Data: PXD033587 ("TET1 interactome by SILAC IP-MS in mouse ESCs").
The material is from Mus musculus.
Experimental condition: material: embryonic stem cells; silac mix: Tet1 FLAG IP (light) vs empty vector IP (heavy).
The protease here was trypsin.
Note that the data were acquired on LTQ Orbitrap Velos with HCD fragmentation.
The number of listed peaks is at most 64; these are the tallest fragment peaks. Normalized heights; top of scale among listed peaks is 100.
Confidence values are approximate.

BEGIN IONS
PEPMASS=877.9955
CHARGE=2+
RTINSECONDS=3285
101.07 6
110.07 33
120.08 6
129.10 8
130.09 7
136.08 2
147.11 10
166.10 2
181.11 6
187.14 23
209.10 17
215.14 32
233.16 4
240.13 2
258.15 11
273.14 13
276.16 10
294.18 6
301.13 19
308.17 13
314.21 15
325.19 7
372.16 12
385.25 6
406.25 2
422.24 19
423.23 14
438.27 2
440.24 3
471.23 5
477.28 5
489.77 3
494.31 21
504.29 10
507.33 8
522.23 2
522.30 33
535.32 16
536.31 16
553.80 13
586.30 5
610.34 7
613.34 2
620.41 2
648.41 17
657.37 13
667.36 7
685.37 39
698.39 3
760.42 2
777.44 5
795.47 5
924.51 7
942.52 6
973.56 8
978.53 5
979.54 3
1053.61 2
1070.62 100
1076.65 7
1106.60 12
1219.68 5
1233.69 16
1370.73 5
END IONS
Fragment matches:
| m/z | ion |
|---|---|
| 147.11 | y1 +K |
| 276.16 | y2 +E |
| 423.23 | y3 +F |
| 536.31 | y4 +L |
| 777.44 | y6 +QI |
| 973.56 | y8 +PV |
| 1070.62 | y9 +P |
| 1233.69 | y10 +Y |
| 1370.73 | y11 +H |
| 215.14 | b2 +TL |
| 314.21 | b3 +V |
| 385.25 | b4 +A |
| 522.30 | b5 +H |
| 685.37 | b6 +Y |
| 440.24 | b8++ +PP |
| 978.53 | b9 +V |
| 489.77 | b9++ |
| 1106.60 | b10 +Q |
| 553.80 | b10++ |
| 1219.68 | b11 +I |
| 610.34 | b11++ |
| 129.10 | y1-H2O |
| 130.09 | y1-NH3 |
| 258.15 | y2-H2O |
| 760.42 | y6-NH3 |
| 504.29 | b5-H2O |
| 667.36 | b6-H2O |
| 187.14 | a2 |
| 494.31 | a5 |
| 657.37 | a6 |
| 181.11 | int AH-CO |
| 209.10 | int AH |
| 273.14 | int HY-CO |
| 294.18 | int PPV |
| 301.13 | int HY |
| 308.17 | int VAH |
| 325.19 | int PVQ |
| 372.16 | int AHY |
| 422.24 | int PPVQ |
| 438.27 | int PVQI |
| 471.23 | int VAHY |
| 535.32 | int PPVQI |
| 648.41 | int PPVQIL |
| 101.07 | imm. Q |
| 110.07 | imm. H |
| 120.08 | imm. F |
| 136.08 | imm. Y |
Top candidate: TLVAHYPPVQILFEK
Estimated confidence: very high
Modified residues: none
Error: -0.1 ppm
Matched intensity: 91%
Bond coverage: 13 of 14
Organism: Mus musculus
Order not fixed by the main ion series: T1-L2